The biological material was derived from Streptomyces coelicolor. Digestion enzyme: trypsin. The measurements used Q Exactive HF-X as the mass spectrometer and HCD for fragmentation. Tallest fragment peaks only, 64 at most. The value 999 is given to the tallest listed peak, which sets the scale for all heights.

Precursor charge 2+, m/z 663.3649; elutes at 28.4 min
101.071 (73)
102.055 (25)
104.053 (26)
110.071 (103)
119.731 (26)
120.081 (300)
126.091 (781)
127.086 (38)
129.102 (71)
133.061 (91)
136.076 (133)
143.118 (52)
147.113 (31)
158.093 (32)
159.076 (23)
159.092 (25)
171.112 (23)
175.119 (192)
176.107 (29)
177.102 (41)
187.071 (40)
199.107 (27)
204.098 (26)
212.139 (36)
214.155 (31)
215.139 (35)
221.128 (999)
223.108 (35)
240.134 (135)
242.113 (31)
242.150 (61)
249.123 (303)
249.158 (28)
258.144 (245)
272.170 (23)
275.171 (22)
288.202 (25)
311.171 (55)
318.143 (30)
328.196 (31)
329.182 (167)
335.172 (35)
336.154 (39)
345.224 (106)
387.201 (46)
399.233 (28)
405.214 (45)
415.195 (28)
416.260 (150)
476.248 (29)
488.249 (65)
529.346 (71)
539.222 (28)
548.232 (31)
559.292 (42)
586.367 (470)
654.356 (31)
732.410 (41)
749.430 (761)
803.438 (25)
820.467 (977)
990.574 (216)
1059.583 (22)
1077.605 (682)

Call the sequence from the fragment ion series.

Precursor record: m/z 663.3649 | charge 2+ | neutral mass 1324.715 Da.

y series, C-terminal residue first, counted from water plus a proton (19.018):
y1 175.119: +156.101 = R
y2 288.202: +113.083 = L/I
y3 345.224: +57.022 = G
y4 416.260: +71.036 = A
y5 529.346: +113.086 = L/I
y6 586.367: +57.021 = G
y7 749.430: +163.063 = Y
y8 820.467: +71.037 = A
y ion 990.574: +170.107 = maybe A + V, or G + L/I; order not shown
y ion 1077.605: +87.031 = S
From the end of the y ladder to the whole peptide (MH+): 248.12 = maybe F + T; order not shown

Reading from the N-terminal end, the b series starts at a proton (1.007):
b2 249.123: +248.116 = maybe F + T; order not shown
b3 336.154: +87.031 = S

These singly charged ions give only part of the sequence: <248.116>S<170.107>AYGLAGLR. L = Leu or Ile.

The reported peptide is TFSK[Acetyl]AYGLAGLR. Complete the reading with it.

Gap 248.116 -> TF (248.116)
Gap 170.107 -> K[Acetyl] (170.106)
Calculated mass 1324.714 Da; observed 1324.715 Da.

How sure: secure, 99%
Ion assignments: 120.081 imm. F, 126.091 imm. K(ac)-NH3, 136.076 imm. Y, 143.118 imm. K(ac), 158.093 y1-NH3, 171.112 internal GL, 175.119 y1, 214.155 internal K[Acetyl]A-CO, 221.128 a2, 240.134 internal SK[Acetyl]-H2O, 242.150 internal K[Acetyl]A, 249.123 b2, 258.144 internal SK[Acetyl], 288.202 y2, 311.171 internal SK[Acetyl]A-H2O, 318.143 b3-H2O, 328.196 y3-NH3, 329.182 internal SK[Acetyl]A, 336.154 b3, 345.224 y3, 387.201 internal FSK[Acetyl]-H2O, 399.233 y4-NH3, 405.214 internal FSK[Acetyl], 416.260 y4, 476.248 internal FSK[Acetyl]A, 488.249 b4-H2O, 529.346 y5, 559.292 b5-H2O, 586.367 y6, 654.356 precursor-H2O 2+, 732.410 y7-NH3, 749.430 y7, 803.438 y8-NH3, 820.467 y8, 990.574 y9, 1077.605 y10